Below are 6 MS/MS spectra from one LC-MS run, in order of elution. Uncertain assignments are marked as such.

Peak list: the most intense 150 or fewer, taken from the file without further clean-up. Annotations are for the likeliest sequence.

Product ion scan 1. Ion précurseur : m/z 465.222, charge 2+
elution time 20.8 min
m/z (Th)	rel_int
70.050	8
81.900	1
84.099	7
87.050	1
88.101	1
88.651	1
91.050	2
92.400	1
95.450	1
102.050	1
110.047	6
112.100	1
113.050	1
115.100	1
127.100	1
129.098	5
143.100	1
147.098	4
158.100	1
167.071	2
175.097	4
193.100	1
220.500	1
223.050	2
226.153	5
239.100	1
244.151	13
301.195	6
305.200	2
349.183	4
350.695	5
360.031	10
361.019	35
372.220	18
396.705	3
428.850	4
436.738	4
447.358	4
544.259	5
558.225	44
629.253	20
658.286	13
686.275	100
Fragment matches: 372.220 = y4, 544.259 = y6 +GD, 350.695 = y7++ +R, 558.225 = b5, 629.253 = b6 +A, 686.275 = b7 +G, 226.153 = y2-H2O, 658.286 = a7
Best match: (+57.02)-GDRGDAGPK
Posterior probability: 0.55
Other candidates: GD(+57.02)RGDAGPK (0.05); something unlisted (0.40)
The peaks do not settle the modification site.
Neutral mass: 928.429 Da

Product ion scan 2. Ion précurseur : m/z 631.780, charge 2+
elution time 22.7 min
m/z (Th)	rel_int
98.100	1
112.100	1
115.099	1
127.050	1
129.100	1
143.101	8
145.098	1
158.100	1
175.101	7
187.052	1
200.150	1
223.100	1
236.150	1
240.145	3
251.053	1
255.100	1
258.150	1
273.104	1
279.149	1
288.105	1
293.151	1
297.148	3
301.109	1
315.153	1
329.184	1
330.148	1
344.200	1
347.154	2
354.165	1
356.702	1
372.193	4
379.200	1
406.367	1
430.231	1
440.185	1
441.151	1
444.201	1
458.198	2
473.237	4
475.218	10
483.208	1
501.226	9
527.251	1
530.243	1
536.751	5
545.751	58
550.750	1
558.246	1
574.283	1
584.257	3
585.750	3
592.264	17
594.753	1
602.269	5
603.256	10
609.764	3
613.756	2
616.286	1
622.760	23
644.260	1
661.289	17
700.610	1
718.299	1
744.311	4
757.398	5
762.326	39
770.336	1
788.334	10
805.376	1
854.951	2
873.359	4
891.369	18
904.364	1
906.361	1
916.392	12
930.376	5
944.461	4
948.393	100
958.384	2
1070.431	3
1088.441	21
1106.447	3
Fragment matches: nothing assigned
Best match: no confident match
Neutral mass: 1261.545 Da

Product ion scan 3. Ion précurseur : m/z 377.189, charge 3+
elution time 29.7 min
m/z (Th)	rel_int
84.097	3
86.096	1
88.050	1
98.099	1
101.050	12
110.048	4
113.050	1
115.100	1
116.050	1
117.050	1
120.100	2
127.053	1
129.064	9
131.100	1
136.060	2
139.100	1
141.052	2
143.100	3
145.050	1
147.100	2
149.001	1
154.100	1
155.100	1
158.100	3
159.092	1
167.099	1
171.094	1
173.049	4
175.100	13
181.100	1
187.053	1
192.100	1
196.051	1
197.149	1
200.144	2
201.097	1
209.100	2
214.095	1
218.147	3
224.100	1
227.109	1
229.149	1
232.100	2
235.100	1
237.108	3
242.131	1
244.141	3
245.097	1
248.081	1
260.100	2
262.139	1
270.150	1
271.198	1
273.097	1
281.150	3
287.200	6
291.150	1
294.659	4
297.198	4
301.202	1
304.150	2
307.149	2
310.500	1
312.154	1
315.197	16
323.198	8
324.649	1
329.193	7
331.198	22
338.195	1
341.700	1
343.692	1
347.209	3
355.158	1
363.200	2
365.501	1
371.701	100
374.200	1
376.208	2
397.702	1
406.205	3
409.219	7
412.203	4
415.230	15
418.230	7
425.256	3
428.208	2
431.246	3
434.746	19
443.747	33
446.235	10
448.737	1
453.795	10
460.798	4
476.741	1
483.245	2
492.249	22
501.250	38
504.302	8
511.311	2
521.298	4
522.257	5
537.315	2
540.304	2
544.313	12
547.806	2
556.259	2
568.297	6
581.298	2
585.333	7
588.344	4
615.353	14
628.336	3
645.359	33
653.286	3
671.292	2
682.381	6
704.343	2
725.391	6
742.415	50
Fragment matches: 446.235 = y4, 588.344 = y5 +K(+14.02), 645.359 = y6 +G, 742.415 = y7 +P, 415.230 = y8++ +S, 443.747 = y9++ +G, 501.250 = y10++ +D, 129.064 = b2 +GA, 628.336 = y6-NH3, 725.391 = y7-NH3, 363.200 = y7-NH3++, 492.249 = y10-H2O++
Best match: GADGSPGK(+14.02)DGVR
Posterior probability: 0.90
Neutral mass: 1128.545 Da

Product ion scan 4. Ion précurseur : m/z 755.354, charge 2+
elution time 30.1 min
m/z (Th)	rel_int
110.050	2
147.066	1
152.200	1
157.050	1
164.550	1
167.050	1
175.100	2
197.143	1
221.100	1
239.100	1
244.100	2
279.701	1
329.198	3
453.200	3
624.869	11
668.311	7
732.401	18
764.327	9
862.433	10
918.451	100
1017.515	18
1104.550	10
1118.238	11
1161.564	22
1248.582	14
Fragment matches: 329.198 = y3 +GPR, 732.401 = y7, 918.451 = y9 +GE, 1017.515 = y10 +V, 1104.550 = y11 +S, 1161.564 = y12 +G, 1248.582 = y13 +S, 668.311 = b15++
Best match: SSSSGSVGESSSK(+14.02)GPR
Posterior probability: 0.35
Other candidates: something unlisted (0.65)
Neutral mass: 1508.693 Da

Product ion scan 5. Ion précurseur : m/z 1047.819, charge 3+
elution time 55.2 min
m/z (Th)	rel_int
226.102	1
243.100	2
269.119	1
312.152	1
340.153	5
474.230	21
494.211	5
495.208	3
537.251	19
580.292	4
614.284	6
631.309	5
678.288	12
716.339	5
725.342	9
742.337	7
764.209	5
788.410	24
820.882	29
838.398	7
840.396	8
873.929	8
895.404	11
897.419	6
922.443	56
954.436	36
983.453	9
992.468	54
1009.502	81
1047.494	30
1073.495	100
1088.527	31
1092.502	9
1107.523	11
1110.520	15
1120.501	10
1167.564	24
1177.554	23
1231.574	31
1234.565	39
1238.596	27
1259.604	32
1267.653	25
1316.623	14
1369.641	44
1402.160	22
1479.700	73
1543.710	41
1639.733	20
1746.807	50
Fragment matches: 474.230 = y4, 678.288 = y6 +GM(+15.99), 1073.495 = y10, 537.251 = y10++, 1231.574 = y12 +GT, 1543.710 = y16, 820.882 = y17++ +P, 954.436 = y20++ +P(+15.99)PG, 1316.623 = y29++, 340.153 = b5, 1177.554 = b15, 1234.565 = b16 +G, 614.284 = y6-CH4SO, 1009.502 = y10-CH4SO, 1167.564 = y12-CH4SO, 840.396 = y18-H2O++, 922.443 = y20-CH4SO++, 1259.604 = y28-NH3++, 1088.527 = b14-H2O, 742.337 = b19-H2O++
Best match: GGAGPP(+15.99)GPEGGKGAAGP(+15.99)PGPP(+15.99)GAAGTPGLQGM(+15.99)P(+15.99)GER
Posterior probability: 0.25
Other candidates: GGAGP(+15.99)PGPEGGKGAAGPP(+15.99)GPP(+15.99)GAAGTPGLQGM(+15.99)P(+15.99)GER (0.15); something unlisted (0.60)
The peaks do not settle the modification site.
Neutral mass: 3140.435 Da

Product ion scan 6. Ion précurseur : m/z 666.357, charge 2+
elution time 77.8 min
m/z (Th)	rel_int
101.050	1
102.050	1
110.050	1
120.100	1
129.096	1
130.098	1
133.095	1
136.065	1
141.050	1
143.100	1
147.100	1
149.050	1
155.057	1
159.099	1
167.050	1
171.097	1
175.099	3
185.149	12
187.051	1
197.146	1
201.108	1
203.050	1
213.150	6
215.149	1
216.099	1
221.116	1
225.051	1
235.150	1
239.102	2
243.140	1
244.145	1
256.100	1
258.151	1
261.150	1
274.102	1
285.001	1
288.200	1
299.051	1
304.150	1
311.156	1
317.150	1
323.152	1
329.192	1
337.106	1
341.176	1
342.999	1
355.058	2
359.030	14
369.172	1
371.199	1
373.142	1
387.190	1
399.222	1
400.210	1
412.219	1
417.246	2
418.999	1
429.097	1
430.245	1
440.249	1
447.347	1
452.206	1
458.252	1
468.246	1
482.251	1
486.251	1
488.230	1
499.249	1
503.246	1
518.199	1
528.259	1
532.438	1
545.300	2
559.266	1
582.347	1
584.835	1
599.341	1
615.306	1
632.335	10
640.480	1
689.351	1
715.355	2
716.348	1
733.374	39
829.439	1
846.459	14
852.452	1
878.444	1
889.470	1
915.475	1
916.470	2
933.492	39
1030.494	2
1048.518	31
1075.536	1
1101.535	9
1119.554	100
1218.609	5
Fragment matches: 846.459 = y7, 933.492 = y8 +S, 1048.518 = y9 +D, 1119.554 = y10 +A, 399.222 = b4, 486.251 = b5 +S, 829.439 = y7-NH3, 915.475 = y8-H2O, 916.470 = y8-NH3, 458.252 = y8-H2O++, 1101.535 = y10-H2O, 468.246 = b5-H2O, 274.102 = internal ADS, 387.190 = internal LADS
Best match: VLADSSLEGQK(+57.02)K
Posterior probability: 0.20
Other candidates: VLADSSLE(+57.02)GQKK (0.15); something unlisted (0.65)
The peaks do not settle the modification site.
Neutral mass: 1330.699 Da

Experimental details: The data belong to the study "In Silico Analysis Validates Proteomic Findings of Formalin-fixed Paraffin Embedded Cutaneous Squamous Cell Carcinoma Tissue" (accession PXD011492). The sample was obtained from Homo sapiens. Conditions of this sample: material: skin tissue, formalin-fixed paraffin-embedded, laser-capture microdissected; clinical group: normal skin. Digestion protease: trypsin. Run on LTQ Orbitrap.